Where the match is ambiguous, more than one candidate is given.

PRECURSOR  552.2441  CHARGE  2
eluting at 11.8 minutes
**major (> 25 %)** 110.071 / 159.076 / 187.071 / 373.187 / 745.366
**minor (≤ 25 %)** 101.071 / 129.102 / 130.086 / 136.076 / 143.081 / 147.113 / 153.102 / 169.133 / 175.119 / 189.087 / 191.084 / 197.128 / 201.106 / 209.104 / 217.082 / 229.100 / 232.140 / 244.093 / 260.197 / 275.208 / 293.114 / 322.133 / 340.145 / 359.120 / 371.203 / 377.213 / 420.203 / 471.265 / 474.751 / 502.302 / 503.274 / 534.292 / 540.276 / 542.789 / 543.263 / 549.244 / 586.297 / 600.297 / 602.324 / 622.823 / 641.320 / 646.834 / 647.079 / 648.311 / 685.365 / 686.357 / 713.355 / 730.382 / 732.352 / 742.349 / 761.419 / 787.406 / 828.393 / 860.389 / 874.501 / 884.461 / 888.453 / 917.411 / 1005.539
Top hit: DAGDPVEC(pam)AR
Conf.: 75%
Fragment ions: 159.076 [a2]; 169.133 [int PV-CO]; 175.119 [y1]; 187.071 [b2]; 197.128 [int PV]; 244.093 [b3]; 359.120 [b4]; 373.187 [y6^2]; 420.203 [y3]; 549.244 [y4]; 648.311 [y5]; 745.366 [y6]; 860.389 [y7]; 917.411 [y8]

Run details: Sample organism: Akkermansia muciniphila ATCC BAA-835. Sample details: strain: MucT (ATCC BAA-835); material: cells; medium: basal medium; treatment: vehicle control; time: 12 h. Enzymatic digestion was performed using trypsin. Mass spectrometer: Orbitrap Exploris 480. Fragmentation method: HCD.